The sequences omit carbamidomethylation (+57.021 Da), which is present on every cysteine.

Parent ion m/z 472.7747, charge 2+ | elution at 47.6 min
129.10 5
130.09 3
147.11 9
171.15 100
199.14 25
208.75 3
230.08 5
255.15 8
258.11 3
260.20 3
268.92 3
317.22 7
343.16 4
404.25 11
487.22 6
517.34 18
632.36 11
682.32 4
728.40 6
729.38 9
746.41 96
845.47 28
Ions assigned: 147.11 is y1+ +K, 260.20 is y2+ +I, 317.22 is y3+ +G, 404.25 is y4+ +S, 517.34 is y5+ +L, 632.36 is y6+ +D, 746.41 is y7+ +N, 845.47 is y8+ +V, 199.14 is b2+ +VV, 129.10 is y1-H2O+, 130.09 is y1-NH3+, 728.40 is y7-H2O+, 729.38 is y7-NH3+, 171.15 is a2+, 230.08 is internal ND, 343.16 is internal NDL
Proposed peptides: {"VVNDLSGIK": "firm"}
Theoretical neutral mass: 943.5338 Da; Precursor mass error: +1.1 ppm; Bond coverage: 8 of 8; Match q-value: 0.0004; Taxon: Hypsibius exemplaris; Neutral mass: 943.535 Da; Stretches of unproven order: none

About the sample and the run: The study's record names Ramazzottius varieornatus and Hypsibius exemplaris. Digestion enzyme: trypsin. Tandem mass spectra were obtained on Orbitrap Exploris 480 by means of HCD fragmentation.